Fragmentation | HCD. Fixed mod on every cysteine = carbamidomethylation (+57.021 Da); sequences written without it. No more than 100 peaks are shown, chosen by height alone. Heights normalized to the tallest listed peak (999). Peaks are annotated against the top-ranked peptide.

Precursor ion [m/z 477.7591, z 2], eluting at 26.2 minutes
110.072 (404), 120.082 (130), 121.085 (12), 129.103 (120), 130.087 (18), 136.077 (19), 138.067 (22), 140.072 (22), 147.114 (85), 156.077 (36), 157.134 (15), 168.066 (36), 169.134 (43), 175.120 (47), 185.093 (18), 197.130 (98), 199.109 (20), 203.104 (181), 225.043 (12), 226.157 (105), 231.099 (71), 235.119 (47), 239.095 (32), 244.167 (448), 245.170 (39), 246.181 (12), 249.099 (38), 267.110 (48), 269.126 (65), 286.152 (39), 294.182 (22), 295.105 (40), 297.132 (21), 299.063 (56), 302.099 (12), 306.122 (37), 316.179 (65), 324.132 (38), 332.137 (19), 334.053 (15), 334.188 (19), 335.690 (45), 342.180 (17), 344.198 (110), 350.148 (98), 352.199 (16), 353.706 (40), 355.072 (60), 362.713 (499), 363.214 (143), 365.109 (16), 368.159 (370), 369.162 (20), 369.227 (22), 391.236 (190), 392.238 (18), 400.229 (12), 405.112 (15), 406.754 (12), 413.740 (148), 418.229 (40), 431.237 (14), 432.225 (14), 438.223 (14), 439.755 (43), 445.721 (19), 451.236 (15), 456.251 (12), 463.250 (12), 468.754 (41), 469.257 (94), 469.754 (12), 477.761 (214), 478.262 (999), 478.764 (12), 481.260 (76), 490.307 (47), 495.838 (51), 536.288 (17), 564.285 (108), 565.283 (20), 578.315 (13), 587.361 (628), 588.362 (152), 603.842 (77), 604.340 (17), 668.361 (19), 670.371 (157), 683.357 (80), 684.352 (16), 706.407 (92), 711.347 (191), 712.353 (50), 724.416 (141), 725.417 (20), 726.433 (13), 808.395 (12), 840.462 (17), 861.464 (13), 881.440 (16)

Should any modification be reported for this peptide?
No reportable modification.

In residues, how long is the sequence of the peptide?
Length: 8 residues.

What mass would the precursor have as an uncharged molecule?
953.504 Da, where the mass equals 2 times (m/z − 1.00728).

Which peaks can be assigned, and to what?
147.11 y1 +K | 244.17 y2 +P | 391.24 y3 +F | 490.31 y4 +V | 587.36 y5 +P | 294.18 y5(2+) | 724.42 y6 +H | 362.71 y6(2+) | 231.10 b2 +TE | 368.16 b3 +H | 564.29 b5 +PV | 711.35 b6 +F | 808.40 b7 +P | 129.10 y1-H2O | 130.09 y1-NH3 | 226.16 y2-H2O | 418.23 y7-H2O(2+) | 350.15 b3-H2O | 203.10 a2 | 536.29 a5 | 683.36 a6 | 468.75 parent-H2O(2+) | 477.76 parent(2+) | 169.13 int PV-CO | 197.13 int PV | 235.12 int HP | 249.10 int EH-H2O | 267.11 int EH | 334.19 int HPV | 344.20 int PVF | 481.26 int HPVF | 110.07 imm. H | 120.08 imm. F | 121.09 imm. F+i | 245.17 y2+i | 363.21 y6(2+)+i | 369.16 b3+i | 392.24 y3+i | 565.28 b5+i | 588.36 y5+i | 712.35 b6+i | 725.42 y6+i

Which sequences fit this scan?
TEHPVFPK, probability 0.99

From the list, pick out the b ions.
b2, b3, b5, b6 and b7.